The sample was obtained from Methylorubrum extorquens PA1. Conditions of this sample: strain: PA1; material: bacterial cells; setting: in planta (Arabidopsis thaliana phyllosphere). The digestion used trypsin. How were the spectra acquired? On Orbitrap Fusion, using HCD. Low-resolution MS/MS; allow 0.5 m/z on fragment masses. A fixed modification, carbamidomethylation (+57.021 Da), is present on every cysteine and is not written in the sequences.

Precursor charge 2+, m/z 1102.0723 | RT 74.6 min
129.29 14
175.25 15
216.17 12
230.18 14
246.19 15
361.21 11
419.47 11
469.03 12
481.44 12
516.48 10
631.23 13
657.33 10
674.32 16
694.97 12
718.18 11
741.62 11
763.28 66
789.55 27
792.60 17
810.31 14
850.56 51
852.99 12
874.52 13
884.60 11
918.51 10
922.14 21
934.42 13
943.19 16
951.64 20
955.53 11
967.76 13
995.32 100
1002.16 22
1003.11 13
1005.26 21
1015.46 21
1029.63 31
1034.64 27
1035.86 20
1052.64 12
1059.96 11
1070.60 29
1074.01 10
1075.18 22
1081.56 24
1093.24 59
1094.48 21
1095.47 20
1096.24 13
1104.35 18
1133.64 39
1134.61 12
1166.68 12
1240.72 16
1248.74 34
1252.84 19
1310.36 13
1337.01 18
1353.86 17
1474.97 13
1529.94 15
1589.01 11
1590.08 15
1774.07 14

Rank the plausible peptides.
1. VDSKGQGGLLDVALSPSFAADR | 0.99

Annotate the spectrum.
175.25  y1
361.21  y3
763.28  y7
850.56  y8
922.14  b19++
951.64  y19++
955.53  b10
995.32  y20++
1034.64  y10
1052.64  b11-H2O or y21++
1070.60  b11
1093.24  p-H2O++
1133.64  y11
1134.61  y11 isotope
1240.72  b13
1248.74  y12
1353.86  b14
1474.97  y14
1589.01  y16
1774.07  y18

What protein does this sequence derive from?
PQQ-dependent aldose sugar dehydrogenase (Asd), signal peptide (yliI, A0A1P8QND1), residues 133 to 154 (not unique: other genes encoding it, 1).

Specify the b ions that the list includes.
b10, b11, b13, b14 and b19.